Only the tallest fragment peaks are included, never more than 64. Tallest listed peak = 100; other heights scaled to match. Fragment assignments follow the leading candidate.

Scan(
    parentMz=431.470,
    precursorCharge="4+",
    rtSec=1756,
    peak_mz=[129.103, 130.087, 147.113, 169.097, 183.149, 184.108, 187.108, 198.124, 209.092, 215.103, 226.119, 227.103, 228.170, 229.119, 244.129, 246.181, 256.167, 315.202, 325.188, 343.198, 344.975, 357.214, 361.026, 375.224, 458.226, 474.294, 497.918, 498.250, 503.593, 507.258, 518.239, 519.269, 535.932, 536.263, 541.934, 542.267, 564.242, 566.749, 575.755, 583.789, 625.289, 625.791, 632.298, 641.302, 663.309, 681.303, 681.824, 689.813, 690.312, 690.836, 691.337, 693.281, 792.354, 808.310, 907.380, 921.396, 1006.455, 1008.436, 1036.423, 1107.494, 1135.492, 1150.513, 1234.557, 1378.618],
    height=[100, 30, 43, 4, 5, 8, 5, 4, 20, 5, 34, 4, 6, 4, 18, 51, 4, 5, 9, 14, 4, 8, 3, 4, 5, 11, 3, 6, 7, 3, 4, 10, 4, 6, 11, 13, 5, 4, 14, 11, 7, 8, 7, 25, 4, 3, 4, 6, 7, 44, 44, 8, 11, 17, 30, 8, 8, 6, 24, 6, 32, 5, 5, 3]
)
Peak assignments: y1 = 147.113, y2 = 246.181, y3 = 375.224, y4 = 474.294, y8^2 = 519.269, y9^2 = 583.789, y10^2 = 641.302, y11^2 = 690.836, y12^3 = 503.593, y13^3 = 541.934, b2 = 215.103, b3 = 343.198, b10^2 = 625.289, y1-18 = 129.103, y1-17 = 130.087, y2-18 = 228.170, y3-18 = 357.214, y10-18^2 = 632.298, b3-18 = 325.188, a2 = 187.108, a3 = 315.202, DKVD internal = 458.226, ERYD internal = 564.242, y13^3 M+1 = 542.267, b10^2 M+1 = 625.791, y11^2 M+1 = 691.337
Matches:
#1 VDKVDEERYDVEVK - very high, 99%
Mods: none; Intensity explained: 59%; Bond coverage: 10 of 13; Precursor neutral mass: 1721.851 Da; Residues whose order the peaks leave open: E7-D10

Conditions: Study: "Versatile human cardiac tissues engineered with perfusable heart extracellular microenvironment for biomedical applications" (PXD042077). Taxonomy: Sus scrofa domesticus. Experimental condition: material: decellularized heart extracellular matrix hydrogel. Digested with trypsin. Instrument = Q Exactive HF; fragmentation = HCD.